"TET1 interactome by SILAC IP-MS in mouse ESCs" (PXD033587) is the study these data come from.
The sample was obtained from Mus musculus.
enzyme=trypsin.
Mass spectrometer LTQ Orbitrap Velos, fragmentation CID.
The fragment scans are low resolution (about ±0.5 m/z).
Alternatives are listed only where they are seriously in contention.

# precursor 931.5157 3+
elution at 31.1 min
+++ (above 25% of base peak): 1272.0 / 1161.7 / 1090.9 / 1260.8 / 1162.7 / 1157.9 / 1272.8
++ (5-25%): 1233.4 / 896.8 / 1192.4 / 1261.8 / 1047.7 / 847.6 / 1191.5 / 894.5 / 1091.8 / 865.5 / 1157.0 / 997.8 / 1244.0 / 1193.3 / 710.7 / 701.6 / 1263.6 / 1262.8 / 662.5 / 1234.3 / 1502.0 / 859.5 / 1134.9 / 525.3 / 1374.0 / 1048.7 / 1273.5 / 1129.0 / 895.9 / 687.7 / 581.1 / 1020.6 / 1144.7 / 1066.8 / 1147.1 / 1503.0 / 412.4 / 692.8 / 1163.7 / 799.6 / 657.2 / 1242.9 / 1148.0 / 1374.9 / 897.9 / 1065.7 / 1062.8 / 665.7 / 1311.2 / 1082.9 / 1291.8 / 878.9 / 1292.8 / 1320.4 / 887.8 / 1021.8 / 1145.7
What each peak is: 412.4 = y4, 525.3 = y5 +L, 662.5 = y6 +H, 847.6 = y8 +NA, 1047.7 = y10 +LS, 1161.7 = y11 +N, 1260.8 = y12 +V, 1374.0 = y13 +L, 687.7 = y13²⁺, 1502.0 = y15 +GA, 1129.0 = y23²⁺, 1272.0 = y27²⁺, 1020.6 = b11, 1291.8 = b14 +SAL, 710.7 = b16²⁺ +GA, 1134.9 = b24²⁺, 1191.5 = b25²⁺ +L, 1144.7 = y11-NH3, 701.6 = b16-H2O²⁺, 1021.8 = b11 isotope, 1048.7 = y10 isotope, 1145.7 = y11-NH3 isotope, 1162.7 = y11 isotope, 1261.8 = y12 isotope, 1292.8 = b14 isotope, 1374.9 = y13 isotope, 1503.0 = y15 isotope
Best candidate: LHGTAGGAQNLSALGALVNLSNAHLGSIK[Label:13C(6)15N(2)]
Confidence in the match: secure
Formula: C114[13C]6H202N36[15N]2O38; Theoretical neutral mass: 2791.5184 Da; Mass error: +2.5 ppm; Bond coverage: 12 of 28; Protein: Proline-, glutamic acid- and leucine-rich protein 1 (Pelp1, Q9DBD5); Taxon: Mus musculus; Precursor neutral mass: 2791.525 Da